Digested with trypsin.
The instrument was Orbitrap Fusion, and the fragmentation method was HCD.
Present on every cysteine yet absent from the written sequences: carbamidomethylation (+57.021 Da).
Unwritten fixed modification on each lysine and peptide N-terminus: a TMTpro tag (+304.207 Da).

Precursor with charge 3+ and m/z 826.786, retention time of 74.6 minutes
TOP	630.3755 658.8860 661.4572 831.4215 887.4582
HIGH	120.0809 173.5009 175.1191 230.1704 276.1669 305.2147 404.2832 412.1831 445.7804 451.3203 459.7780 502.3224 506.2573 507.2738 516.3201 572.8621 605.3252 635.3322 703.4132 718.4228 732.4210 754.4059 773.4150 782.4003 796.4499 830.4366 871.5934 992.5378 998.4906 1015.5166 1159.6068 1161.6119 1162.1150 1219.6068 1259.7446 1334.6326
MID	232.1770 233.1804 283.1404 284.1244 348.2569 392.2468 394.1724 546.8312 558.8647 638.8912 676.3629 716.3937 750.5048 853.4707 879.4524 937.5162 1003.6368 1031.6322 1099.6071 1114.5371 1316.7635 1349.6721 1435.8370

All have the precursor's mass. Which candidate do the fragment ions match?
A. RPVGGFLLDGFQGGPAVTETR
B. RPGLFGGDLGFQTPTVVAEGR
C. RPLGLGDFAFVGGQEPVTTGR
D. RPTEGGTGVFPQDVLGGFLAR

RPVGGFLLDGFQGGPAVTETR, labeled A. Matched b and y ion counts: 23 for A, 1 for B, 3 for C and 1 for D.

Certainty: 0.99
Identified fragments:
120.08 → imm(F)
175.12 → y1
276.17 → y2
283.14 → int(GGPA)
305.21 → intact tag
459.78 → b6^2+
506.26 → y4
516.32 → b7^2+
572.86 → b8^2+
605.33 → y5
630.38 → b9^2+
658.89 → b10^2+
676.36 → y6
732.42 → b11^2+
773.42 → y7
796.45 → b12^2+
830.44 → y8
853.47 → b14^2+
887.46 → y9
937.52 → b16^2+
998.49 → y10-NH3
1003.64 → a7
1015.52 → y10
1031.63 → b7
1219.61 → y12
1259.74 → b9
1316.76 → b10
1334.63 → y13